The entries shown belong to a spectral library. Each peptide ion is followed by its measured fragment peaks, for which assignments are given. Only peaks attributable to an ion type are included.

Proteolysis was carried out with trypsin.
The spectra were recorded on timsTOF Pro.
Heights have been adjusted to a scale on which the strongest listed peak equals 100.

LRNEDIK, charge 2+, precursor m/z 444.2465
253.164 ... 2 b2-NH3,
260.196 ... 4 y2,
359.117 ... 2 NED internal,
384.237 ... 3 b3,
485.279 ... 4 a4,
513.277 ... 9 b4,
610.287 ... 1 b5-H2O,
611.274 ... 3 b5-NH3,
618.310 ... 2 y5,
628.301 ... 100 b5,
713.393 ... 2 a6,
741.384 ... 9 b6,
756.405 ... 1 y6-H2O,
887.490 ... 13 parent
Assignment confidence: firm